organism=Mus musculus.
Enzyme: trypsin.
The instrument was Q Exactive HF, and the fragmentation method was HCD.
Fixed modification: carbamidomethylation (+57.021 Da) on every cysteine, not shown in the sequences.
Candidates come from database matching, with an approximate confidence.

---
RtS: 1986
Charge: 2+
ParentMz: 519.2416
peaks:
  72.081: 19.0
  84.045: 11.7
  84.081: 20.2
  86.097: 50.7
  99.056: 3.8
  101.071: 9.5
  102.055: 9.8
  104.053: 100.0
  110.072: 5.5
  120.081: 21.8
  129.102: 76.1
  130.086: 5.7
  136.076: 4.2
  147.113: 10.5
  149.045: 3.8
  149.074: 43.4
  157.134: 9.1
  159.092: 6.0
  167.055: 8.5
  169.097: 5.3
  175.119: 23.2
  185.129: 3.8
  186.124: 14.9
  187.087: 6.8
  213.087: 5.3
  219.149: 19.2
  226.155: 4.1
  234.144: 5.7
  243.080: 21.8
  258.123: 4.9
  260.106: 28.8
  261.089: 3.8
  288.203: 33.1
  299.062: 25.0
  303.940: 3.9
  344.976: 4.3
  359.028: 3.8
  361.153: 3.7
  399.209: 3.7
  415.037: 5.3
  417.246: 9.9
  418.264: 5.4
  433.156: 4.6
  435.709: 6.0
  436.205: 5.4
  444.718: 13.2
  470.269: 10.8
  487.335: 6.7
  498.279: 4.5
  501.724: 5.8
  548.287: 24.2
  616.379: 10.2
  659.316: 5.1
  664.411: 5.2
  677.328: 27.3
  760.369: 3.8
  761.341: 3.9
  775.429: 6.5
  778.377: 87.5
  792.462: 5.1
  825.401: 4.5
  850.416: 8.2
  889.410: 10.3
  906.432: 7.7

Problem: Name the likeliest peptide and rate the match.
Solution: MQTEMELR
Confidence: near certain, 99%
Not ruled out: none

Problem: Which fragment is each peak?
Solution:
M immonium: 104.053
y6: 778.377
L/I immonium: 86.097
y2: 288.203
b2: 260.106
y5: 677.328
y4: 548.287
y1: 175.119
b2-NH3: 243.080
y7-H2O²⁺: 444.718
E-H2O immonium: 84.045
y7-NH3: 889.410
y3: 417.246
E immonium: 102.055
Q immonium: 101.071
y7: 906.432
y5-H2O: 659.316
y6-H2O: 760.369
internal EM: 261.089
b3: 361.153

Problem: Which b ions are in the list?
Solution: b2 and b3.

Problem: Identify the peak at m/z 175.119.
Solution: The identity of the m/z 175.119 peak is y1: the last residue (R), charge 1+.

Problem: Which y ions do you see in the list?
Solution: y1, y2, y3, y4, y5, y6 and y7.